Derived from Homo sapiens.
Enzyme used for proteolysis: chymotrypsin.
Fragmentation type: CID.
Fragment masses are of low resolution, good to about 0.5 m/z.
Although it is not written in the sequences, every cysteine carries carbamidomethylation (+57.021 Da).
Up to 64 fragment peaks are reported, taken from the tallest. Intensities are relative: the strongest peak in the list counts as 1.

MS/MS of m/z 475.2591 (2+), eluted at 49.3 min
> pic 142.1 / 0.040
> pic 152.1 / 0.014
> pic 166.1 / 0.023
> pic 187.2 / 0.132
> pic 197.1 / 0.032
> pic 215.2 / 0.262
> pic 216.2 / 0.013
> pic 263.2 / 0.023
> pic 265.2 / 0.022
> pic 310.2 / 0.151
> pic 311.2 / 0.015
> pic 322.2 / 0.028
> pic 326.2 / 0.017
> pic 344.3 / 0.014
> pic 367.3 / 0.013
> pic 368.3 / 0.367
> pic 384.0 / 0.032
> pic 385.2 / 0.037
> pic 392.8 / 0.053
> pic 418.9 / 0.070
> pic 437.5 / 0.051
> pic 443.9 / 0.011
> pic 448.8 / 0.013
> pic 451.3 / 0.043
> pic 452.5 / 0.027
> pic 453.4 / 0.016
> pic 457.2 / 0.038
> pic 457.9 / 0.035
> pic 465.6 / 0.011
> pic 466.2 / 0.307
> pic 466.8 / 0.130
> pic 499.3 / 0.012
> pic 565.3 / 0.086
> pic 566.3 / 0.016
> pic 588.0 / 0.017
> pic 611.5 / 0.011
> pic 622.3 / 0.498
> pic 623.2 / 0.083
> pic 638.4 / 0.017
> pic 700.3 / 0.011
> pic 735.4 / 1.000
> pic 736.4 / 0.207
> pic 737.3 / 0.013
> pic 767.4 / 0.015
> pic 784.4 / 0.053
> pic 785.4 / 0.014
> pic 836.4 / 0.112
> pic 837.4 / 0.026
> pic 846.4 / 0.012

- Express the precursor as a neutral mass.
  The expression (m/z − 1.00728) × 2 evaluates to 948.504 Da.

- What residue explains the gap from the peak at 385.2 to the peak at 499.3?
  A difference of 114.1 is observed; it matches asparagine (N), residue mass 114.0.

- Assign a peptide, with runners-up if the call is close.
  1. ITIGNERF (confidence 0.99)

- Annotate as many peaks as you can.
  735.4 is y6; 622.3 is y5; 368.3 is y6^2+; 466.2 is precursor-18^2+; 215.2 is b2; 736.4 is y6 M+1; 310.2 is b3-18; 187.2 is a2; 836.4 is y7; 565.3 is y4; 623.2 is y5 M+1; 418.9 is y7^2+; 784.4 is b7; 392.8 is b7^2+; 451.3 is y3; 385.2 is b4; 197.1 is b2-18; 322.2 is y2; 837.4 is y7 M+1; 166.1 is y1; 566.3 is y4 M+1; 785.4 is b7 M+1; 499.3 is b5

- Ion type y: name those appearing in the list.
  y1, y2, y3, y4, y5, y6 and y7.